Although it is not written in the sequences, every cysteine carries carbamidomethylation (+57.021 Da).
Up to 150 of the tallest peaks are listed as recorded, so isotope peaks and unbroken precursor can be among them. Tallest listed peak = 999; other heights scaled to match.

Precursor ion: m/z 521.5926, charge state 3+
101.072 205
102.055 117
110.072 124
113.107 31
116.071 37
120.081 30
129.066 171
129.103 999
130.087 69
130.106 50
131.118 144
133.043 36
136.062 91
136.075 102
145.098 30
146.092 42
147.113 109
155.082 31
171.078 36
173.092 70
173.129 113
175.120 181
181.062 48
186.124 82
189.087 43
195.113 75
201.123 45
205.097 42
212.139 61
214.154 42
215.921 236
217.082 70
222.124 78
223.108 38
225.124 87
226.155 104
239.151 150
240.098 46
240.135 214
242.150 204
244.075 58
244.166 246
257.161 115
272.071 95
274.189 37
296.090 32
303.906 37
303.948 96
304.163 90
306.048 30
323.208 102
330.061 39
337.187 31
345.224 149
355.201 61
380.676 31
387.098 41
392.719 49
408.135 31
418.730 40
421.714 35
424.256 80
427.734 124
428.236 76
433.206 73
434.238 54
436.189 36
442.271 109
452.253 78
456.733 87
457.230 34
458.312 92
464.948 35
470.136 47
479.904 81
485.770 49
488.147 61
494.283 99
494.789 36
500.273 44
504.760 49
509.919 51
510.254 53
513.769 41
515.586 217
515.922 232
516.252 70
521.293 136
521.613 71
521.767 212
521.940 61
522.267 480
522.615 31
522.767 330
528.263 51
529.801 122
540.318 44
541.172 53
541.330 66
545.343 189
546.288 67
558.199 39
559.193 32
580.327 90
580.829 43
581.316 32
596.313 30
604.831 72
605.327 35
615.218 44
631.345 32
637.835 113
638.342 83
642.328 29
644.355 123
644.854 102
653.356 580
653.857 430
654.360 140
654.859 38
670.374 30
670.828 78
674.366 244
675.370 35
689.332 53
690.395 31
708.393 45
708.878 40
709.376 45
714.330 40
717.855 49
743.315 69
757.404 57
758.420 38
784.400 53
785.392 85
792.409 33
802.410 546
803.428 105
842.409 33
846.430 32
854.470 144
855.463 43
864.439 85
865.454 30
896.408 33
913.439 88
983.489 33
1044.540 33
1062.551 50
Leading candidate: QCDTAGKQESIAVR - 0.99
PTMs: only the fixed ones | Elemental formula: C62H107N21O24S | Monoisotopic mass: 1561.7519 Da | Precursor mass error: +2.6 ppm | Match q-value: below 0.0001 | Organism: Mus musculus | Measured neutral mass: 1561.756 Da | Stretches of unproven order: G6-E9
Matched peaks: 515.922 parent-17^3+, 515.586 parent-18^3+, 101.072 a1, 545.343 y5, 175.120 y1, 345.224 y3, 529.801 y10^2+, 102.055 imm E, 257.161 y2-17, 637.835 y12^2+, 494.283 y9^2+, 272.071 b2-17, 458.312 y4, 580.327 y11^2+, 638.342 y12^2+ 13C, 516.252 parent-17^3+ 13C, 743.315 b7-18, 488.147 b4-17, 717.855 y13^2+, 485.770 y9-17^2+, 392.719 y7-18^2+, 615.218 b6-18, 580.829 y11^2+ 13C, 387.098 b3-17, 558.199 b5-18, 274.189 y2, 436.189 b8-18^2+, 494.789 y9^2+ 13C, 133.043 imm C(cam)

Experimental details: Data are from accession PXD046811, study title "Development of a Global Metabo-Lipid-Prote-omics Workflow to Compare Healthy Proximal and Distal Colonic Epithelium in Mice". Species: Mus musculus. MTBE/MeOH/NH4Cl extraction; protein pellet lysed in urea, reduced, alkylated, trypsin digested, C18 desalted; nanoLC Q Exactive HF-X, DDA, positive mode. Sample conditions: genotype: wild type; health: healthy. The proteins underwent trypsin digestion. Spectra were acquired by HCD fragmentation; the instrument was Q Exactive HF-X.